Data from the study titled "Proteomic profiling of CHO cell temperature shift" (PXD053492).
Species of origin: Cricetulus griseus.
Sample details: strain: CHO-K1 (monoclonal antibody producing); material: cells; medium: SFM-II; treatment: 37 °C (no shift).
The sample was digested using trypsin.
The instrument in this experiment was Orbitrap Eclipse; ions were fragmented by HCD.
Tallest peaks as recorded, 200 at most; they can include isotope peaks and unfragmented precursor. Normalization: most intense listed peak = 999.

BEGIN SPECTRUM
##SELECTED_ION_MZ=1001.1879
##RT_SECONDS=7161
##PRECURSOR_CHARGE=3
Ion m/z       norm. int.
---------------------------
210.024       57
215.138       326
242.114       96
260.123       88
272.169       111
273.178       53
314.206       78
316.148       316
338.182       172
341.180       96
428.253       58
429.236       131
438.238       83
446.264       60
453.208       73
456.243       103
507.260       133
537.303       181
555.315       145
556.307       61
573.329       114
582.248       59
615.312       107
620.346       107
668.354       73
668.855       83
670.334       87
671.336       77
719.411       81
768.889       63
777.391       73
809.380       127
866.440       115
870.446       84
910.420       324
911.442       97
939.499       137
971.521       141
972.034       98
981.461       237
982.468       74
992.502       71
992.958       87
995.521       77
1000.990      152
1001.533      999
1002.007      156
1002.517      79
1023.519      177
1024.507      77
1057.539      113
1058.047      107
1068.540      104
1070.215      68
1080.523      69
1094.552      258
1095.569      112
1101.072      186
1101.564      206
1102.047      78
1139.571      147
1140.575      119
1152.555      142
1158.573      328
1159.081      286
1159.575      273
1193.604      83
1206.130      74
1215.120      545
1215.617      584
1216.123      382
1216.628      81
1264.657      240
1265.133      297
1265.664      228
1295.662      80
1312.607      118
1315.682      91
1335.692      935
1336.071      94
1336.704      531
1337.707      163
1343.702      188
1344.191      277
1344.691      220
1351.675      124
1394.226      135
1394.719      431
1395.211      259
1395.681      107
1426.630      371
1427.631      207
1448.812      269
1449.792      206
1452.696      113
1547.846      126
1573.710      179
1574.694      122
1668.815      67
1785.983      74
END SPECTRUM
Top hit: TLTGTVIDSGDGVTHVIPVAEGYVIGSCIK (0.99)
PTMs: none; Molecular formula: C132H217N33O44S; Calculated monoisotopic mass: 3000.5478 Da; Explained intensity: 53%; Cleavages seen: 18 of 29; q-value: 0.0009; Protein: Actin-related protein 3 (Actr3, G3GZE6); Precursor neutral mass: 3000.542 Da
Explained peaks:
y13 1335.692
y24^2 iso1 1215.617
y24^2 1215.120
y13 iso1 1336.704
y28^2 iso1 1394.719
y24^2 iso2 1216.123
y23^2 1158.573
b2 215.138
internal IDS 316.148
y23^2 iso1 1159.081
y23^2 iso2 1159.575
y28^2 iso2 1395.211
y25^2 1264.657
y22^2 iso1 1101.564
y27^2 1343.702
y22^2 1101.072
internal VTH 338.182
y13 iso2 1337.707
y11 1139.571
b6-H2O 555.315
y19^2 971.521
y9 939.499
y28^2 1394.226
y5 507.260
internal TVID 429.236
y15 1547.846
y11 iso1 1140.575
b6 573.329
y21^2 1057.539
y6 620.346
y21^2 iso1 1058.047
y10 1068.540
b5-H2O 456.243
internal TGT-H2O 242.114
internal TGT 260.123
b9-H2O 870.446
y13^2 iso1 668.855
y7 719.411
y24^2 iso3 1216.628
internal TVI 314.206
parent-NH3^3 995.521
y17 1785.983
y24-H2O^2 1206.130
y13^2 668.354
b16^2 777.391